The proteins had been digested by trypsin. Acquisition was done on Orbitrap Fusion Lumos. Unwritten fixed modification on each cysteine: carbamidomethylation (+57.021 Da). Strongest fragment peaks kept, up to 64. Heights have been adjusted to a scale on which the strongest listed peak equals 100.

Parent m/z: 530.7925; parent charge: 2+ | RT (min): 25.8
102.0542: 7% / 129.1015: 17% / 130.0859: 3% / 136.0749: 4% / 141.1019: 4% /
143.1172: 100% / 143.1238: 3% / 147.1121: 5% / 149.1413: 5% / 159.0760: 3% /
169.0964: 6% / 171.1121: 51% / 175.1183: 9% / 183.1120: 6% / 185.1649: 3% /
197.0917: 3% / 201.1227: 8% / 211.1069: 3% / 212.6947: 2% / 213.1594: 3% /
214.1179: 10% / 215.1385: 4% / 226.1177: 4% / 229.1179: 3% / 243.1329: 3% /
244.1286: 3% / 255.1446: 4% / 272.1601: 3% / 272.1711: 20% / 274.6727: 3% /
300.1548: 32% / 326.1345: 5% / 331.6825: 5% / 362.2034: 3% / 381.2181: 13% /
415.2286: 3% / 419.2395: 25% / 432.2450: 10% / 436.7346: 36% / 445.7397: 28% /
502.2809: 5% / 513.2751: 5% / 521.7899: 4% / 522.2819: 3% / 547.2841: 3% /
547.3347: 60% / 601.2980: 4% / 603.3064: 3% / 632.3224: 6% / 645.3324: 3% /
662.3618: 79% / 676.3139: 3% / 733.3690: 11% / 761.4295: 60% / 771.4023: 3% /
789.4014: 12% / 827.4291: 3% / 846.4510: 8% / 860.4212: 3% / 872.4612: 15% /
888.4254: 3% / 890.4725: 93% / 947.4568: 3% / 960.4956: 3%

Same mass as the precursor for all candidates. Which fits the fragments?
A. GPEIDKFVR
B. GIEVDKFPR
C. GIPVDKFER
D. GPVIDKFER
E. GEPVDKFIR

Answer: B

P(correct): 0.99
Matched peaks:
Imm-E 102.0542
a(2) 143.1172
b(2) 171.1121
y(1) 175.1183
int. EV-CO 201.1227
int. EV-H2O 211.1069
int. IE-CO 215.1385
int. EV 229.1179
int. IE 243.1329
int. DK 244.1286
y(2)-NH3 255.1446
a(3) 272.1601
y(2) 272.1711
b(3) 300.1548
y(5)++ 331.6825
y(6)++ 381.2181
y(3) 419.2395
y(7)-H2O++ 436.7346
y(7)++ 445.7397
y(8)++ 502.2809
prec-H2O++ 521.7899
prec-NH3++ 522.2819
y(4) 547.3347
y(5)-NH3 645.3324
y(5) 662.3618
y(6) 761.4295
b(7)-H2O 771.4023
y(7)-H2O 872.4612
y(7) 890.4725